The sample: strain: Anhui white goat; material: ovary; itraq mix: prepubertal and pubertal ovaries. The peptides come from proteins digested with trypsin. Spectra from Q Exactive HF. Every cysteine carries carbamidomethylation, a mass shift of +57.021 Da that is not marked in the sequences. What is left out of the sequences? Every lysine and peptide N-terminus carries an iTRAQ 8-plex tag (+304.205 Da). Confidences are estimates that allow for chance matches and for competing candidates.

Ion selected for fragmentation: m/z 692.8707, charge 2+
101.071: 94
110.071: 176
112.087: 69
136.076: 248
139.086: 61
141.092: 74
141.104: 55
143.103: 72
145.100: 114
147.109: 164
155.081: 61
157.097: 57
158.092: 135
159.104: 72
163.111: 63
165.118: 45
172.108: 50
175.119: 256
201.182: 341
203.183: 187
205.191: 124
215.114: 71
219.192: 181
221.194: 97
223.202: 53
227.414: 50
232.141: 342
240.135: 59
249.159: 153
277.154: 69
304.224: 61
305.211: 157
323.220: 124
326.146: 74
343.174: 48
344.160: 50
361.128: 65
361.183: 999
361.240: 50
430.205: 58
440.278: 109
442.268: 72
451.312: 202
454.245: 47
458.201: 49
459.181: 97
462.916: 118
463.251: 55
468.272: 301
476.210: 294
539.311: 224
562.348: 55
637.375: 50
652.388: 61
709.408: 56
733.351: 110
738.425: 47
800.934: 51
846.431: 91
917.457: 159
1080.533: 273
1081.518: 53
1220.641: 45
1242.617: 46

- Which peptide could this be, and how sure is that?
  YAIGSLN(deam)EGR (confidence 0.99)

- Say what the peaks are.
  y(1) +R (175.119), y(2) +G (232.141), y(3) +E (361.183), y(4) +N(deam) (476.210), y(7) +GSL (733.351), y(8) +I (846.431), y(9) +A (917.457), b(1) +Y (468.272), b(2) +A (539.311), b(3) +I (652.388), b(4) +G (709.408), y(1)-NH3 (158.092), y(2)-NH3 (215.114), y(3)-H2O (343.174), y(3)-NH3 (344.160), y(4)-H2O (458.201), y(4)-NH3 (459.181), a(1) (440.278), Imm-R-NH3 (112.087), Imm-Y (136.076), cleaved tag (305.211)

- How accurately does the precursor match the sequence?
  With a calculated m/z of 692.8723, the error comes to -2.3 ppm.